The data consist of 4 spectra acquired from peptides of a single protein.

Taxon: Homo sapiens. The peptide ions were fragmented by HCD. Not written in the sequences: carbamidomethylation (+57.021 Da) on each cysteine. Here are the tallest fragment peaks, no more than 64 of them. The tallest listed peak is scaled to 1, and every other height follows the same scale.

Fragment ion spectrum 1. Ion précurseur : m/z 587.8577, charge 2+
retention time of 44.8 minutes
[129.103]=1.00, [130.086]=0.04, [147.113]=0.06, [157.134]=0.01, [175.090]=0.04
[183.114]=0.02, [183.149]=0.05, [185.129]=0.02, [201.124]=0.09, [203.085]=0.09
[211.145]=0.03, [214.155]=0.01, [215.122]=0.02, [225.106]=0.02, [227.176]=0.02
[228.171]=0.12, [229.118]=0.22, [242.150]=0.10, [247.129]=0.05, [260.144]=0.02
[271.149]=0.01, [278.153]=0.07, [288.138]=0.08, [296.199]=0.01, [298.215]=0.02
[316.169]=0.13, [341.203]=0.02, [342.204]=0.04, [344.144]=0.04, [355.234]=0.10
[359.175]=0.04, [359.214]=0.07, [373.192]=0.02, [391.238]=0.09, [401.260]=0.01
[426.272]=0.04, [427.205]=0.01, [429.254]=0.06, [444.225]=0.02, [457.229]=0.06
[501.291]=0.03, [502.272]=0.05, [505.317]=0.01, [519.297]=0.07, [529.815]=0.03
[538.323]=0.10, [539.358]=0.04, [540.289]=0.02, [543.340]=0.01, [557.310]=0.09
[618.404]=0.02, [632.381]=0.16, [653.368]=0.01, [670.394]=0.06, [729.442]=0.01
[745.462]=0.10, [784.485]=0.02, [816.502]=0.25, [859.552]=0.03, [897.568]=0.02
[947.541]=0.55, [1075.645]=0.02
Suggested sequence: VKMAILQIMK (almost certain)
Ions assigned: 129.103 [y(1)-H2O], 947.541 [y(8)], 816.502 [y(7)], 632.381 [y(5)], 316.169 [internal-MAI], 228.171 [b(2)], 355.234 [internal-ILQ], 242.150 [internal-LQ], 745.462 [y(6)], 538.323 [y(9)++], 391.238 [y(3)], 203.085 [internal-MA], 278.153 [y(2)], 519.297 [y(4)], 359.214 [b(3)], 147.113 [y(1)], 429.254 [internal-MAIL], 502.272 [y(4)-NH3], 426.272 [internal-AILQ], 175.090 [internal-MA-CO], 130.086 [y(1)-NH3], 211.145 [b(2)-NH3], 529.815 [y(9)-NH3++], 298.215 [internal-AIL], 260.144 [y(2)-H2O], 897.568 [b(8)], 373.192 [internal-QIM], 227.176 [internal-IL], 185.129 [internal-AI], 1075.645 [y(9)], 341.203 [b(3)-H2O], 157.134 [internal-AI-CO], 214.155 [internal-LQ-CO]

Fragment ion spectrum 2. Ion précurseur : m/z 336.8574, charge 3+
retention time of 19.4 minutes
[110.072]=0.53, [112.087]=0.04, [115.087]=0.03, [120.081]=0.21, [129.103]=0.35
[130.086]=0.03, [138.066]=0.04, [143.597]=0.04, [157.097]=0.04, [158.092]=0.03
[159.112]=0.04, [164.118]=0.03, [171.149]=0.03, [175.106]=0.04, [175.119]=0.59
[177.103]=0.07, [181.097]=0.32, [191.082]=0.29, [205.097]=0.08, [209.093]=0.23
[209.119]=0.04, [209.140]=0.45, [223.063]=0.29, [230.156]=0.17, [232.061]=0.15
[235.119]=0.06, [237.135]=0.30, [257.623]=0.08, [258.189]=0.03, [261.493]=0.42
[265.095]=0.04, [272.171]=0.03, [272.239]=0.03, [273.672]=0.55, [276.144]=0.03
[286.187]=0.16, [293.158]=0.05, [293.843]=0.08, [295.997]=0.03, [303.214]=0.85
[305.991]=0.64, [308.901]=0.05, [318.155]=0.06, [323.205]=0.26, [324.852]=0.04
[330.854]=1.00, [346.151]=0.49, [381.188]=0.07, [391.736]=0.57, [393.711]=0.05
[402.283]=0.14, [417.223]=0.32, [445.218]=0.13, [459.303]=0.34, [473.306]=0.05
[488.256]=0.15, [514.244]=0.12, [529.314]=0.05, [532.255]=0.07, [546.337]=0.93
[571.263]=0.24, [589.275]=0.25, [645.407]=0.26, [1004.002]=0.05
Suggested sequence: EPHVSGVKR (almost certain)
Ions assigned: 330.854 [precursor-H2O+++], 546.337 [y(5)], 303.214 [y(2)], 175.119 [y(1)], 391.736 [y(7)++], 273.672 [y(5)++], 110.072 [imm H], 346.151 [b(3)-H2O], 209.140 [internal-HV-CO], 261.493 [y(7)+++], 129.103 [internal-GV-CO], 459.303 [y(4)], 237.135 [internal-HV], 645.407 [y(6)], 323.205 [y(6)++], 589.275 [b(6)-H2O], 209.093 [b(2)-H2O], 230.156 [y(4)++], 286.187 [y(2)-NH3], 402.283 [y(3)], 445.218 [b(4)-H2O], 293.843 [y(8)+++], 381.188 [internal-HVSG], 532.255 [b(5)-H2O], 235.119 [internal-PH], 529.314 [y(5)-NH3], 112.087 [imm R-NH3], 157.097 [internal-GV], 143.597 [y(2)-NH3++], 158.092 [y(1)-NH3]

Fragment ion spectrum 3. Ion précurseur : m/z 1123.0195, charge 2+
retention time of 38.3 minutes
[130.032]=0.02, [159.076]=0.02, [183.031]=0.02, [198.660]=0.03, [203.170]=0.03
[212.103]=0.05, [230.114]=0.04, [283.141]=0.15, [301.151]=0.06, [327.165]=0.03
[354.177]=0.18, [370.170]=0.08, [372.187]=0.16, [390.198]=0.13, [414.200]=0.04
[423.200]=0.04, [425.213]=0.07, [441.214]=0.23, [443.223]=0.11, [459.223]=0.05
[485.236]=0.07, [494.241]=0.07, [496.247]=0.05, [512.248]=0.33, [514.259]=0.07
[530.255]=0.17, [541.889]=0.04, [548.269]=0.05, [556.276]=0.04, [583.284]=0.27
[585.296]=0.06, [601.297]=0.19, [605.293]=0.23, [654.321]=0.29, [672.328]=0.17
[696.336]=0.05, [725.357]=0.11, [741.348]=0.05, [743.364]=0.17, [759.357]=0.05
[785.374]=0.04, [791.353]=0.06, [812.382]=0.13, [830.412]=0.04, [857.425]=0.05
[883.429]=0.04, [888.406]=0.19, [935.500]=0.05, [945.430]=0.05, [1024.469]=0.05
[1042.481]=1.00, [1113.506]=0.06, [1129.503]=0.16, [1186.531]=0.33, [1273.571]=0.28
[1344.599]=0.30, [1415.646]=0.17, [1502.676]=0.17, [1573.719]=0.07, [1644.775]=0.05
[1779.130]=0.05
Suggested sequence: SAAAASAAAASAASGSPGPGEGSAGGEK (almost certain)
Ions assigned: 1042.481 [y(12)], 512.248 [b(7)-H2O], 1186.531 [y(14)], 1344.599 [y(16)], 654.321 [b(9)-H2O], 1273.571 [y(15)], 583.284 [b(8)-H2O], 605.293 [y(7)], 441.214 [b(6)-H2O], 888.406 [y(10)], 601.297 [b(8)], 354.177 [b(5)-H2O], 672.328 [b(9)], 1502.676 [y(18)], 530.255 [b(7)], 743.364 [b(10)], 1415.646 [y(17)], 372.187 [b(5)], 1129.503 [y(13)], 283.141 [b(4)-H2O], 390.198 [y(4)], 812.382 [b(11)-H2O], 443.223 [y(5)-H2O], 725.357 [b(10)-H2O], 1573.719 [y(19)], 301.151 [b(4)], 791.353 [y(9)], 212.103 [b(3)-H2O], 459.223 [b(6)], 1024.469 [y(12)-H2O], 548.269 [y(6)], 1644.775 [y(20)], 945.430 [y(11)], 230.114 [b(3)], 883.429 [b(12)-H2O], 830.412 [b(11)], 159.076 [b(2)]

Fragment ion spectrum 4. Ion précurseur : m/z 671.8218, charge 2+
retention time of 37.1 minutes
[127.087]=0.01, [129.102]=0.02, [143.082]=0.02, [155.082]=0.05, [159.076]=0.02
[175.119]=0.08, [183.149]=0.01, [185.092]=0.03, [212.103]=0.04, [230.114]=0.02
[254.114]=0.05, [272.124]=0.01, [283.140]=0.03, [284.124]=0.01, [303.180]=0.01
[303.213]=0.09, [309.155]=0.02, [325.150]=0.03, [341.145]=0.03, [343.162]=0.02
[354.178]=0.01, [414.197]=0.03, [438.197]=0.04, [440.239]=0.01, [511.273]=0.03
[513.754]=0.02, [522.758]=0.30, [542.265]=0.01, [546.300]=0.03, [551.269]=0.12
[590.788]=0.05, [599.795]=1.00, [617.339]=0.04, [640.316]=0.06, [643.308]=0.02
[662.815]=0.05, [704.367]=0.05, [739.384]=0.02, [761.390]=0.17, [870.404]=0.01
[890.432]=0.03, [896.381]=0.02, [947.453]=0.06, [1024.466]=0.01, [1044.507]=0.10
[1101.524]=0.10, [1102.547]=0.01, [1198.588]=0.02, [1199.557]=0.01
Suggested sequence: GSPGPGEGSAGGEKR (almost certain)
Ions assigned: 599.795 [y(13)++], 522.758 [y(11)++], 761.390 [y(8)], 551.269 [y(12)++], 1044.507 [y(11)], 1101.524 [y(12)], 303.213 [y(2)], 175.119 [y(1)], 947.453 [y(10)], 662.815 [precursor-H2O++], 590.788 [y(13)-H2O++], 704.367 [y(7)], 155.082 [internal-PG], 438.197 [internal-PGPGE], 617.339 [y(6)], 212.103 [internal-GPG], 546.300 [y(5)], 890.432 [y(9)], 341.145 [internal-GPGE], 185.092 [internal-SP], 513.754 [y(11)-H2O++], 643.308 [y(14)++], 159.076 [internal-SA], 309.155 [internal-PGPG], 1198.588 [y(13)], 284.124 [internal-PGE], 542.265 [y(12)-H2O++], 127.087 [internal-PG-CO]

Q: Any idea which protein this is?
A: Transcription intermediary factor 1-beta (TRIM28, Q13263).

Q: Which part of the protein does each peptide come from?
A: SAAAASAAAASAASGSPGPGEGSAGGEK (4-31), GSPGPGEGSAGGEKR (18-32), VKMAILQIMK (295-304), EPHVSGVKR (462-470).

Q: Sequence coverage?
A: They cover 6% of the protein, 48 of its 835 residues.